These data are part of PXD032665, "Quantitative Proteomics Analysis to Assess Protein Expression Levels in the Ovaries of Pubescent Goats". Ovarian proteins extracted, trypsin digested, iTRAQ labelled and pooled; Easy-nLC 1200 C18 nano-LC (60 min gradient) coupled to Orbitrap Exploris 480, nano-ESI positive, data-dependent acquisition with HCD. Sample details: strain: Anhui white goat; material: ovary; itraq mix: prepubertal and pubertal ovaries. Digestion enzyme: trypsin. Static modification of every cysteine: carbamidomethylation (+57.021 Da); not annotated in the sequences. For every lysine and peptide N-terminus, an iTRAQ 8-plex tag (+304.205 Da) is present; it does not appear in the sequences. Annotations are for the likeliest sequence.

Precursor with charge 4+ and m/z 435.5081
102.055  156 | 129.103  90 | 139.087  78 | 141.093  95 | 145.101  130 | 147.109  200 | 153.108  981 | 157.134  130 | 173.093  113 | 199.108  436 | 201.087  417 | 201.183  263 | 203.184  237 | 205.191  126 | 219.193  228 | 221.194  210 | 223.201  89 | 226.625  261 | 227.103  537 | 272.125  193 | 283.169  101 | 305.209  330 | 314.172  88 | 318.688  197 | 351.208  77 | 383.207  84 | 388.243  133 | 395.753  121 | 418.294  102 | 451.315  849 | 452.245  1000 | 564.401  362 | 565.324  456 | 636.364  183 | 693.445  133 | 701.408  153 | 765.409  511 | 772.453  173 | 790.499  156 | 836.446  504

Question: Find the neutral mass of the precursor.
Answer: 1738.003 Da, i.e. (m/z − 1.00728) × 4.

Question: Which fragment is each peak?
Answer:
451.315 y1
564.401 y2
693.445 y3
790.499 y4
395.753 y4^2+
452.245 b1
565.324 b2
636.364 b3
765.409 b4
836.446 b5
701.408 b4-64
772.453 b5-64
173.093 internal AE-28
199.108 internal PE-28
201.087 internal AE
227.103 internal PE
272.125 internal AEA
314.172 internal IAE
102.055 Imm-E
305.209 intact tag

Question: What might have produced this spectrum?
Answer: M[Oxidation]IAEAIPELK
Match probability: 0.99